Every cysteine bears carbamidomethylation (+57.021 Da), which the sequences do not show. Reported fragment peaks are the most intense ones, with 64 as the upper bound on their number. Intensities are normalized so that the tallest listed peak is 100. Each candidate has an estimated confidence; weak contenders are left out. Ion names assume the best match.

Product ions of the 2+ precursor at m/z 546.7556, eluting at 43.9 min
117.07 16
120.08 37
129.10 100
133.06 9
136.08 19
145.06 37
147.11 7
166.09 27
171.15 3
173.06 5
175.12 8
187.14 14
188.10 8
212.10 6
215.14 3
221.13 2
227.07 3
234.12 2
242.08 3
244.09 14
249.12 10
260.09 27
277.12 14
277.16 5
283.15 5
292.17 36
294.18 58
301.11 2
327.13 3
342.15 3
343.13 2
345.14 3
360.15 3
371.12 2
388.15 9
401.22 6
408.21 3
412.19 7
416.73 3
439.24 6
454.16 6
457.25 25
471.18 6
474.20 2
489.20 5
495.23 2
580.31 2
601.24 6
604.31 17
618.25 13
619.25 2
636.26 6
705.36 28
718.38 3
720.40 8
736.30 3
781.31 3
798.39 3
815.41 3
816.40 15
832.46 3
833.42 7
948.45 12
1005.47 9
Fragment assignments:
* 166.09 = y1 +F
* 294.18 = y2 +K
* 457.25 = y3 +Y
* 604.31 = y4 +F
* 705.36 = y5 +T
* 833.42 = y6 +Q
* 948.45 = y7 +D
* 1005.47 = y8 +G
* 145.06 = b2 +SG
* 260.09 = b3 +D
* 388.15 = b4 +Q
* 489.20 = b5 +T
* 636.26 = b6 +F
* 277.16 = y2-NH3
* 439.24 = y3-H2O
* 815.41 = y6-H2O
* 816.40 = y6-NH3
* 408.21 = y6-H2O 2+
* 242.08 = b3-H2O
* 371.12 = b4-NH3
* 471.18 = b5-H2O
* 618.25 = b6-H2O
* 781.31 = b7-H2O
* 117.07 = a2
* 360.15 = a4
* 173.06 = int(GD)
* 221.13 = int(TF-CO)
* 244.09 = int(DQ)
* 249.12 = int(TF)
* 292.17 = int(YK)
* 301.11 = int(GDQ)
* 327.13 = int(DQT-H2O)
* 345.14 = int(DQT)
* 412.19 = int(TFY)
* 120.08 = imm(F)
* 136.08 = imm(Y)
Peptide candidates:
* SGDQTFYKF 0.99
PTMs: none; Chemical formula: C51H69N11O16; Monoisotopic mass: 1091.4924 Da; Share of listed intensity explained: 67%; Cleavages seen: 8 of 8; Protein's organism: Homo sapiens; Precursor neutral mass: 1091.497 Da

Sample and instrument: The sample derives from Homo sapiens. Spectra were acquired by HCD fragmentation.